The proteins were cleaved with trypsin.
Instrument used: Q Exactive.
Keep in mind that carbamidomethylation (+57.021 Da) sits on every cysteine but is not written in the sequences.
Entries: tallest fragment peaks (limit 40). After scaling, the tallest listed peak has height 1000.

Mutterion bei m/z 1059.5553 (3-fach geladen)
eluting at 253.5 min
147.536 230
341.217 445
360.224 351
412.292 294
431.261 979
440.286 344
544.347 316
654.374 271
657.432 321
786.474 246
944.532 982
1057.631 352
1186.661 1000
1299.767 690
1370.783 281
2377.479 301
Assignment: ILNVVDVSYGGENGFNQAIELSAEILANVK
Conf.: high
Monoisotopic mass: 3175.6401 Da
Error: +1.2 ppm
Explained intensity: 93%
Cleavages seen: 13 of 29
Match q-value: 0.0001
Neutral mass: 3175.644 Da
Residues the ladder does not order: I1-N3, V5-D6, V7-Q17, S22-A23, N28-K30
Assignments: 360.224 (y3 +NVK) | 431.261 (y4 +A) | 544.347 (y5 +L) | 657.432 (y6 +I) | 786.474 (y7 +E) | 944.532 (y9 +SA) | 1057.631 (y10 +L) | 1186.661 (y11 +E) | 1299.767 (y12 +I) | 1370.783 (y13 +A) | 341.217 (b3 +ILN) | 440.286 (b4 +V) | 654.374 (b6 +VD) | 412.292 (a4)